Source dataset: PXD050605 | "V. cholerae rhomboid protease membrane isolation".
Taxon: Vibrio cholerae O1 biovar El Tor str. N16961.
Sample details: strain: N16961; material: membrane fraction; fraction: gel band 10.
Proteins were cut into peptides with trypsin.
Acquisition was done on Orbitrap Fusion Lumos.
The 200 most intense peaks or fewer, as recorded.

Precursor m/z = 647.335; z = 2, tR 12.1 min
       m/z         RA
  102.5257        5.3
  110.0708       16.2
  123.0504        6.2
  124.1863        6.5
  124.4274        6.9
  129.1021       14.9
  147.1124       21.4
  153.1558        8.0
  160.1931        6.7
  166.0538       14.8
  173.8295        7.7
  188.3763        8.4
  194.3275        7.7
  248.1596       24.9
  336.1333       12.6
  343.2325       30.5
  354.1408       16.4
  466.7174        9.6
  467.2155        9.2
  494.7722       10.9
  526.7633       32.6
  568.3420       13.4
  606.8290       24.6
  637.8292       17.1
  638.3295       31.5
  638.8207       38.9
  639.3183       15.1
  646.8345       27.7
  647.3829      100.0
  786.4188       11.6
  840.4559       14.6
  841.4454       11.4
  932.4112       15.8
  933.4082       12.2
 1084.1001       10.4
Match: QIHEAM[Oxidation]PQPVK
Assignment confidence: very high, 99%
PTMs: oxidation on M6; Molecular formula: C56H92N16O17S; Calculated monoisotopic mass: 1292.6547 Da; Matched intensity: 36%; Observed mass: 1292.655 Da; Stretches of unproven order: Q1-I2, H3-E4, A5-M6, P7-Q8, P9-V10
Peaks accounted for:
110.0708,H immonium
129.1021,y1-18
147.1124,y1
343.2325,y3
526.7633,y9(2+)
568.3420,y5
638.3295,precursor-18(2+)
638.8207,precursor-17(2+)
639.3183,precursor-17(2+) iso1
786.4188,y7